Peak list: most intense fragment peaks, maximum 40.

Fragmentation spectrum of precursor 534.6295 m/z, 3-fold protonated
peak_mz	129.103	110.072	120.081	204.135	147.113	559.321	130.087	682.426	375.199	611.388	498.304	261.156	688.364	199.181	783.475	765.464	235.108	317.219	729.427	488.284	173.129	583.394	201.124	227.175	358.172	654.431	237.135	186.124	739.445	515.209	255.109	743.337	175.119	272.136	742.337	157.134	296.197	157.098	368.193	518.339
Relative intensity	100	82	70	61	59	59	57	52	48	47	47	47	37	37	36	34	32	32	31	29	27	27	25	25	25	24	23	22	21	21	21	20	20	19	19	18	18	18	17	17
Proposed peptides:
1) DRLLLATMEALNGGK: 0.99
Molecular formula: C68H120N20O22S; Monoisotopic mass: 1600.8607 Da; Bonds covered: 12 of 14; Protein's organism: Mus musculus; Neutral mass: 1600.867 Da
Peaks accounted for: y1-H2O+ = 129.10, y1-NH3+ = 130.09, y1+ = 147.11, y2-H2O+ = 186.12, int(LL-CO) = 199.18, y2+ = 204.14, int(LL) = 227.18, b2-NH3+ = 255.11, y3+ = 261.16, b2+ = 272.14, y4-NH3+ = 358.17, b3-NH3+ = 368.19, y4+ = 375.20, y5+ = 488.28, b4+ = 498.30, y6+ = 559.32, a5+ = 583.39, b5+ = 611.39, a6+ = 654.43, b6+ = 682.43, y7+ = 688.36, b7-H2O+ = 765.46, b7+ = 783.48

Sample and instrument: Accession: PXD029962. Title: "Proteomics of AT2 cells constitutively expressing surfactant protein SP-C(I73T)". This sample is of Mus musculus origin. AT2 cells isolated, proteins extracted by MPLEx, reduced, alkylated, trypsin digested, C18 desalted; nanoLC (70 cm C18) on Q Exactive HF-X, data-dependent HCD, label-free. The sample: strain: C57BL/6J; material: isolated lung alveolar type 2 cells; genotype: Sftpc I73T knock-in with Emc3 deletion in AT2 cells (I73T/CreERT;Emc3 flox/flox). The digest was prepared with trypsin. The peptide ions were fragmented by HCD.